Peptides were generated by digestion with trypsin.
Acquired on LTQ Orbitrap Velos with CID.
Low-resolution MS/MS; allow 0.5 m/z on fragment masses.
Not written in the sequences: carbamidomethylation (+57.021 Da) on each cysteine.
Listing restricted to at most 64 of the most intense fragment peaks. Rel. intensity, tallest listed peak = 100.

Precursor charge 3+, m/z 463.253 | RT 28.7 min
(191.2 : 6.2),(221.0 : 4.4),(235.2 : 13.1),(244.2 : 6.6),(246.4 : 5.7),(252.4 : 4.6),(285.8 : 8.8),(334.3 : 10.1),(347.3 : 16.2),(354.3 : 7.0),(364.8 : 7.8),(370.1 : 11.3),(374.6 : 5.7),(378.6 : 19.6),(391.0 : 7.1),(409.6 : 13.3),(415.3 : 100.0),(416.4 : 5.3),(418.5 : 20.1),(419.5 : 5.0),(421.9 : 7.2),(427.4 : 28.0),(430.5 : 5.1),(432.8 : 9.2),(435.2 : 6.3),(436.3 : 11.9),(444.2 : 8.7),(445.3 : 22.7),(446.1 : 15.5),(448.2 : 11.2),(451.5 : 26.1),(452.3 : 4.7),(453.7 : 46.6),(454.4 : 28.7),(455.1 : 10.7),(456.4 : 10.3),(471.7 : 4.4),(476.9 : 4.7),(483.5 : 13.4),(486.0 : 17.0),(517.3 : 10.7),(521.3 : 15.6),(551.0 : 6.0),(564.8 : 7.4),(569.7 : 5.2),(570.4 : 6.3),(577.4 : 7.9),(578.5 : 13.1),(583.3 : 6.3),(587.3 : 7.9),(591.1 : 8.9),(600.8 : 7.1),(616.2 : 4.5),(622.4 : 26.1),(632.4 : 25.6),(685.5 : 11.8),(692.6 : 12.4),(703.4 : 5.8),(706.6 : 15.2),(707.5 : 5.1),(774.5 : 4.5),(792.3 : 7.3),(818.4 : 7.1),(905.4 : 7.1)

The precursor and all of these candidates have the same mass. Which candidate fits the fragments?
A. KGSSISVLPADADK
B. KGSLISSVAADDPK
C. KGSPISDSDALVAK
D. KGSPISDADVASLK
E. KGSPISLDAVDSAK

KGSPISDADVASLK, choice D.

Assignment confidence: very strong, 99%
Peak labels: y9^2 = 453.7, b9-H2O^2 = 427.4, y6 = 632.4, y4 = 418.5, b10^2 = 486.0, y3 = 347.3, b11^2 = 521.3, b5 = 483.5, b9^2 = 436.3, b7 = 685.5, y5 = 517.3, b7-H2O^2 = 334.3, b6^2 = 285.8, y8 = 818.4, y9 = 905.4, b6 = 570.4, y7 = 703.4, y4 isotope = 419.5